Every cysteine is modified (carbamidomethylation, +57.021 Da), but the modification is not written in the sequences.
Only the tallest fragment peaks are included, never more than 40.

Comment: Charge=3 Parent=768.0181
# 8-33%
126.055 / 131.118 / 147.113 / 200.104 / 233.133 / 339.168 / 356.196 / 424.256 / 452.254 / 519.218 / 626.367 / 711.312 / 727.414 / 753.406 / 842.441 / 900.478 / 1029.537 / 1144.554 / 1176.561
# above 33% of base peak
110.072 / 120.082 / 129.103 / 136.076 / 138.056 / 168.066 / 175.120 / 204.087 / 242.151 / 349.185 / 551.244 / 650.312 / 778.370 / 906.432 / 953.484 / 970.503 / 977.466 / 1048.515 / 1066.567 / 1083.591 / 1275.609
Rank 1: M(ox)LS(fo)TAYEQSAQAAQQVSDSSR
Certainty: 45%
Other possibilities: (fo)-M(ox)LSTAYEQSAQAAQQVSDSSR (prob. 20%); M(ox)LST(fo)AYEQSAQAAQQVSDSSR (prob. 15%); M(ox)LSTAYEQS(fo)AQAAQQVSDSSR (prob. 5%)
Too few site-determining ions to place the modification firmly.
From protein: Laminin subunit beta-3 (LAMB3, Q13751)
Residues: 717-737
Assignments for the leading candidate: 175.120 [y1]; 349.185 [y3]; 551.244 [y5]; 650.312 [y6]; 778.370 [y7]; 906.432 [y8]; 977.466 [y9]; 1048.515 [y10]; 1176.561 [y11]; 711.312 [b6]; 233.133 [a2]; 356.196 [int(QQV)]; 136.076 [imm. Y]

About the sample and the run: The sample is from Homo sapiens. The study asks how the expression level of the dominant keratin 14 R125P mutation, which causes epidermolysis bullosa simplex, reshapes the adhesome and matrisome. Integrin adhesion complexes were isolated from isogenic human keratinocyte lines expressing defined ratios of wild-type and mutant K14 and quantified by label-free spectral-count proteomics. Sample conditions: material: integrin adhesion complexes from keratinocytes; time: 72 h culture; extract: DTBP-crosslinked integrin adhesion complex isolation, in-gel trypsin digestion. Cleavage enzyme: trypsin. The instrument in this experiment was Q Exactive HF.